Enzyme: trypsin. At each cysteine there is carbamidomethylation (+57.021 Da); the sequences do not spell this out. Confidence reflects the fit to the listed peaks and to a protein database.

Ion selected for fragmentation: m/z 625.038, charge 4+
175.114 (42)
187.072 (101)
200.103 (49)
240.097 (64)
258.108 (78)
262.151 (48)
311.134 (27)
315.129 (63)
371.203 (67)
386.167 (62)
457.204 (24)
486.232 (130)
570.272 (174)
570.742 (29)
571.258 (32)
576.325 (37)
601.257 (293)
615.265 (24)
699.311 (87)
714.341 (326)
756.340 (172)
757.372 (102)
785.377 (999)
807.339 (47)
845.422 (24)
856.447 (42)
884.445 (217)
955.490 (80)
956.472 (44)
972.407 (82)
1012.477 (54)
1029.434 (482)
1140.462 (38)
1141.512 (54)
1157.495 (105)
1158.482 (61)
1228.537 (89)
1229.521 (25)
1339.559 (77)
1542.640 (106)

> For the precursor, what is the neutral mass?
It is 2496.123 Da, since (m/z − 1.00728) × 4 gives that value.

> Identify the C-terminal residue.
R (arginine).

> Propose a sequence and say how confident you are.
RVDN[+0.9840]DLAVAGEQAQGSEGEGGGHSR - firm

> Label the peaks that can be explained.
262.151 y2, 570.272 y6, 699.311 y7, 756.340 y8, 972.407 y10, 1029.434 y11, 1157.495 y12, 1228.537 y13, 1542.640 y16, 807.339 y17++, 371.203 b3, 486.232 b4, 601.257 b5, 714.341 b6, 785.377 b7, 884.445 b8, 955.490 b9, 1140.462 y12-NH3, 570.742 y12-NH3++, 1339.559 y14-NH3, 856.447 a8, 187.072 GE internal, 200.103 QA internal, 240.097 EQ-H2O internal, 258.108 EQ internal, 315.129 GEQ internal, 386.167 AGEQ internal, 457.204 EQAQ internal

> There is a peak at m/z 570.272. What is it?
At m/z 570.272: y6, corresponding to the last 6 residues (GGGHSR), charge 1+.